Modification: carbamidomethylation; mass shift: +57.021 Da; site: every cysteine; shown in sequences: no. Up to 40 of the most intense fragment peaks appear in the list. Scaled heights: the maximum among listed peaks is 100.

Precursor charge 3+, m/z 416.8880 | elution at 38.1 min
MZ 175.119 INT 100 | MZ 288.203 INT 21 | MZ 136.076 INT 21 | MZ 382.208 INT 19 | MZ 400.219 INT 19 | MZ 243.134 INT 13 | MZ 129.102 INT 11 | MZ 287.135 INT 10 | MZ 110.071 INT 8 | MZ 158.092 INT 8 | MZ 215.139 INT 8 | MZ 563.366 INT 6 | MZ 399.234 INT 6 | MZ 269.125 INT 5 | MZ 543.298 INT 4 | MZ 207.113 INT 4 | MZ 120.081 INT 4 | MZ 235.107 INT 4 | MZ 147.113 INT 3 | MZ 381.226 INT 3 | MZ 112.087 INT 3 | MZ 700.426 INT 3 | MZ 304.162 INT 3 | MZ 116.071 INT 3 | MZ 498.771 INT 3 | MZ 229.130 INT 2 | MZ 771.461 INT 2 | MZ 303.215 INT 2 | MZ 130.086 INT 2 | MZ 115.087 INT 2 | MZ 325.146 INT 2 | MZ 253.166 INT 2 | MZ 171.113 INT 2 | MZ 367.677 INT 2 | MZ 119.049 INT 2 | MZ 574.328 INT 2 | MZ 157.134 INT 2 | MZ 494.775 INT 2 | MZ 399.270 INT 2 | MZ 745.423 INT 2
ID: YAENAHFIKR (near certain)
Monoisotopic mass: 1247.6411 Da; Explained intensity: 54%; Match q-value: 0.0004; Observed mass: 1247.642 Da
Ions assigned:
175.119 → y1
303.215 → y2
563.366 → y4
700.426 → y5
771.461 → y6
543.298 → y9^2
235.107 → b2
158.092 → y1-NH3
399.270 → y3-NH3
498.771 → y8-H2O^2
207.113 → a2
110.071 → Imm-H
112.087 → Imm-R-NH3
120.081 → Imm-F
136.076 → Imm-Y

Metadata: Peptides were produced with trypsin as the protease. These are HCD spectra acquired on Orbitrap Exploris 480.